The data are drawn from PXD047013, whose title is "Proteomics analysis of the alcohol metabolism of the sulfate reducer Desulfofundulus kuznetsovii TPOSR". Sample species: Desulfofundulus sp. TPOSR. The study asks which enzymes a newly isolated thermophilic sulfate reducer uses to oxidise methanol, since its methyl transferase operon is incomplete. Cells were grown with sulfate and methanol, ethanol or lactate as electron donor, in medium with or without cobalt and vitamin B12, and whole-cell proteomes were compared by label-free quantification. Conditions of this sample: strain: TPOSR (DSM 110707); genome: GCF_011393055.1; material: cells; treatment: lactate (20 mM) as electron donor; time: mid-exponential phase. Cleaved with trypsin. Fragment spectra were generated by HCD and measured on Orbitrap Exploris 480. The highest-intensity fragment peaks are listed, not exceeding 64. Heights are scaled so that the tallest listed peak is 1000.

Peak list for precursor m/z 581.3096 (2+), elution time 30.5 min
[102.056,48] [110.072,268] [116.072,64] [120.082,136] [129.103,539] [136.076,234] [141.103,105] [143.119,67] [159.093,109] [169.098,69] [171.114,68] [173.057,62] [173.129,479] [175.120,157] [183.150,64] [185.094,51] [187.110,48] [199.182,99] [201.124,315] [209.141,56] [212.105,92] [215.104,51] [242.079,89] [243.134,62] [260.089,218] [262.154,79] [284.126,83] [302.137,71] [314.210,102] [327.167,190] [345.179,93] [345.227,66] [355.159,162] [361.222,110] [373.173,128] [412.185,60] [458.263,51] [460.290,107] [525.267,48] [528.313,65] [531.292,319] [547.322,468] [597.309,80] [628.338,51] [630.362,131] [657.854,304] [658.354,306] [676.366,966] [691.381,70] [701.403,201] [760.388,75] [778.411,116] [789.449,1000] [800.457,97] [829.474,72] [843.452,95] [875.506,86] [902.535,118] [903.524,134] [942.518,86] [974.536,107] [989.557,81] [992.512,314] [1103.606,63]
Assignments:
- y1 +R, 175.120
- y2 +S, 262.154
- y3 +V, 361.222
- y4 +V, 460.290
- y5 +S, 547.322
- y6 +E, 676.366
- y7 +L, 789.449
- y8 +L, 902.535
- b2 +GD, 173.057
- b3 +S, 260.089
- b4 +L, 373.173
- y6-H2O, 658.354
- b3-H2O, 242.079
- b4-H2O, 355.159
- a4, 345.179
- internal SLL, 314.210
- imm E, 102.056
Shortlist:
1. GDSLLESVVSR (prob. 99%)
Modifications: none
Chemical formula: C48H84N14O19
Theoretical neutral mass: 1160.6037 Da
Mass error: +0.8 ppm
Intensity explained: 41%
Bond coverage: 9 of 10
Protein match: Flagellar hook-associated protein 2 (SAMN02745219_02762, A0A1M6K1K6)
Protein positions: 358-368